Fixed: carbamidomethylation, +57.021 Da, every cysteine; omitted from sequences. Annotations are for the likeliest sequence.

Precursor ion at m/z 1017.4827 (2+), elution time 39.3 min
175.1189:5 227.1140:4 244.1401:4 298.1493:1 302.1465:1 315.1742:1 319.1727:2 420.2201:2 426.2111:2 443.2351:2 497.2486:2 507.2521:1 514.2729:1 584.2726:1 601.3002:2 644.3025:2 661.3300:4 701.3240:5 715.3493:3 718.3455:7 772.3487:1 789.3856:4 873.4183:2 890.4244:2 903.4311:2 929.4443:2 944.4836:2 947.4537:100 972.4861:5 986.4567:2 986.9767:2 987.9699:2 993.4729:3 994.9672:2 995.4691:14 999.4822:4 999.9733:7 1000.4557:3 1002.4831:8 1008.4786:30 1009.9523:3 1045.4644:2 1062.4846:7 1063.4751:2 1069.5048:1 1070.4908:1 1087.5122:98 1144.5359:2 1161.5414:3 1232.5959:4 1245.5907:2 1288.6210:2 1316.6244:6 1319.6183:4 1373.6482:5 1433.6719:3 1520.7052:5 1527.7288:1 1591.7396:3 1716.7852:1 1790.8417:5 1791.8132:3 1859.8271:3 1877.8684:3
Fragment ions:
- 175.12: y1
- 661.33: y4
- 789.39: y5
- 890.42: y6
- 1319.62: y9
- 1877.87: y14
- 715.35: b6
- 1144.54: b9
- 1245.59: b10
- 1373.65: b11
- 1859.83: b14
- 644.30: y4-NH3
- 772.35: y5-NH3
- 1008.48: precursor-H2O 2+
Peptide: RVDTNEKDWTQWNWR
Conf.: 0.85
Next best: RVDTENKDWTQWNWR (confidence 0.05)
The order of two neighbouring residues is in doubt.
Molecular formula: C90H128N28O27
Mass error: +0.2 ppm
Intensity explained: 17%
Bond coverage: 6 of 14
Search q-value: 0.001
Neutral mass: 2032.951 Da
Residues the ladder does not order: V2-E6, K7-W9, W12-W14

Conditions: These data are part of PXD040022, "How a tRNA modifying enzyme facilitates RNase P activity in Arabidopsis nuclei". Sampled organism(s): Nicotiana benthamiana. Conditions of this sample: material: leaves; extract: immunoprecipitation. Protease used: trypsin. The experiment used Q Exactive as its mass spectrometer.